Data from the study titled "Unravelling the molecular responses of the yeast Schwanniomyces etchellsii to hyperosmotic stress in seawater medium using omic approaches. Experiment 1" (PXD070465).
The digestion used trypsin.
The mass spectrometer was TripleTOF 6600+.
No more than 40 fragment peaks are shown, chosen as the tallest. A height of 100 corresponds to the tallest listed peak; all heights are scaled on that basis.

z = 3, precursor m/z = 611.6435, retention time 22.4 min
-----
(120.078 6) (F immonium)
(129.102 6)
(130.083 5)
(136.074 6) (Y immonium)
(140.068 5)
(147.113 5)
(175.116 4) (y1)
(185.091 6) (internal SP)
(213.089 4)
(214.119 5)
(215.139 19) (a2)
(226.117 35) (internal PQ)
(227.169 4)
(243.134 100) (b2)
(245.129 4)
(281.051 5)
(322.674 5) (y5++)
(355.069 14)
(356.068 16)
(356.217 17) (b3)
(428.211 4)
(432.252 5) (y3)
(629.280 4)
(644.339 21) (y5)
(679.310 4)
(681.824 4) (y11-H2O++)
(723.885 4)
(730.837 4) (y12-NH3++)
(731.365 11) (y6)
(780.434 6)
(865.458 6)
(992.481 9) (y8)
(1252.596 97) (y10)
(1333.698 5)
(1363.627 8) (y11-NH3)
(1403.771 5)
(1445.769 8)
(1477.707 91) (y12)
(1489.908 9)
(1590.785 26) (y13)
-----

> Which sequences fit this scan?
1) IEIPQPYNFSPDEKR | near certain, 99%

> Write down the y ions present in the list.
y1, y3, y5, y6, y8, y10, y12 and y13.

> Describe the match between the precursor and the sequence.
Compared with the calculated m/z (611.6441), the error amounts to -1.0 ppm.

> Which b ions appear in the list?
b2 and b3.

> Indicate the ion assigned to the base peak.
You are looking at b2 at m/z 243.134, which corresponds to the first 2 residues (IE), charge 1+.